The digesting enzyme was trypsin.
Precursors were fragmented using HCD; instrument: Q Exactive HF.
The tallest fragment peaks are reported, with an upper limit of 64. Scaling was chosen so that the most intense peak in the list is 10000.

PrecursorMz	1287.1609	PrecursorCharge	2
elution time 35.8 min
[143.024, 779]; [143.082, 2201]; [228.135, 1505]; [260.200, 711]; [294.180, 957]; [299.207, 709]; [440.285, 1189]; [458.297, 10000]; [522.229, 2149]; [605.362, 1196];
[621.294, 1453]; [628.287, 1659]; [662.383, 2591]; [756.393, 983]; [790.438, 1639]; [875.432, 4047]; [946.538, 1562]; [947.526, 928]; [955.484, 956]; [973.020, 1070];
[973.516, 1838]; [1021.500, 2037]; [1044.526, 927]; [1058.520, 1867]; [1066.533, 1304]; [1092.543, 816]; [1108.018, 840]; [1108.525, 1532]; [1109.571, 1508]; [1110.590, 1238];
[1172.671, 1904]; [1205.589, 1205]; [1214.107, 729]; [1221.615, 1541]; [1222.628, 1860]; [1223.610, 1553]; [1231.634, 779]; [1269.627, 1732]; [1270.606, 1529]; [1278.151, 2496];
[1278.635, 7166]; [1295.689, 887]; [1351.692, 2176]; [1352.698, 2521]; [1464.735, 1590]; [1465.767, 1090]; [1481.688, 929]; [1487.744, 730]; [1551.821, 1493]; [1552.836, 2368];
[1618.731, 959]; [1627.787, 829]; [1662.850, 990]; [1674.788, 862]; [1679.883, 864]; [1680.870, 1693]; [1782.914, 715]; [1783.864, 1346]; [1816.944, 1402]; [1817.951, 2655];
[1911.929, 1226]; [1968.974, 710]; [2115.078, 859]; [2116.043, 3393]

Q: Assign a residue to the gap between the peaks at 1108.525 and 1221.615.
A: The gap equals 113.090 and corresponds to leucine or isoleucine (L/I), which has a residue mass of 113.084.

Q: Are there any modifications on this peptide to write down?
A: Yes. On the peptide: deamidation on Q15.

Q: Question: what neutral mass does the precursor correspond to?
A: 2572.307 Da, from (m/z − 1.00728) × 2.

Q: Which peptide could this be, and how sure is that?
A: {"VGAVDADKHQSLGGQ[Deamidated]YGVQGFPTIK": "high"}

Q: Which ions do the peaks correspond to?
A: 228.135 is b3, 260.200 is y2, 440.285 is y4-H2O, 458.297 is y4, 605.362 is y5, 628.287 is b7, 662.383 is y6, 756.393 is b8, 790.438 is y7, 875.432 is b9-H2O, 946.538 is y9, 973.516 is y18^2, 1021.500 is b10, 1058.520 is b21^2, 1066.533 is y20^2, 1108.525 is b11, 1205.589 is b24-NH3^2, 1214.107 is b24^2, 1221.615 is b12, 1222.628 is b12 13C, 1278.151 is precursor-H2O^2, 1278.635 is b13, 1352.698 is y13, 1464.735 is b15, 1465.767 is y14, 1627.787 is b16, 1662.850 is y16-H2O, 1680.870 is y16, 1783.864 is b18, 1817.951 is y17, 1911.929 is b19, 1968.974 is b20, 2115.078 is y20-NH3, 2116.043 is b21

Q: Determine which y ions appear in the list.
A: y2, y4, y5, y6, y7, y9, y13, y14, y16, y17, y18 and y20.

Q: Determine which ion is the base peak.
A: Ion: y4. m/z: 458.297. Corresponds to the last 4 residues (PTIK), charge 1+.

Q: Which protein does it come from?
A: Protein disulfide-isomerase A6 (PDIA6, A6QNL5), residues 91 to 115.

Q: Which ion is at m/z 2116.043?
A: Peak m/z 2116.043 -> b21: the first 21 residues (VGAVDADKHQSLGGQYGVQGF), charge 1+.